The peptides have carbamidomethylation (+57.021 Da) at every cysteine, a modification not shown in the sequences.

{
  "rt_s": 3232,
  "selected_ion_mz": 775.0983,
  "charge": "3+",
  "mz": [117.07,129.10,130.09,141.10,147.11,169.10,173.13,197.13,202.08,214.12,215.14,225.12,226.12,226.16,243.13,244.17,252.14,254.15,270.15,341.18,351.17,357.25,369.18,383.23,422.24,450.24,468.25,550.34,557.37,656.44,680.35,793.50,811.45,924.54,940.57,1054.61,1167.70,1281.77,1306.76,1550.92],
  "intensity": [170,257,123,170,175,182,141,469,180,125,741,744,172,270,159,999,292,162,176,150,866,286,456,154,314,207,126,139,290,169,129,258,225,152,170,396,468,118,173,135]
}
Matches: {"ELGSVNSSPATIINFHVTVLPK": "90%"}
PTMs: none; Molecular formula: C105H171N27O32; Explained intensity: 66%; Bond coverage: 10 of 21; Protein's organism: Homo sapiens
Fragment matches:
147.11  y1+
244.17  y2+
357.25  y3+
557.37  y5+
656.44  y6+
793.50  y7+
940.57  y8+
1054.61  y9+
1167.70  y10+
243.13  b2+
129.10  y1-H2O+
130.09  y1-NH3+
226.16  y2-H2O+
225.12  b2-H2O+
369.18  b4-H2O+
468.25  b5-H2O+
215.14  a2+
141.10  internal-PA-CO
169.10  internal-PA
202.08  internal-NS
214.12  internal-VN
252.14  internal-PAT-H2O
270.15  internal-PAT
383.23  internal-PATI

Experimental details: Biological source: Homo sapiens. Note that fragmentation was by HCD.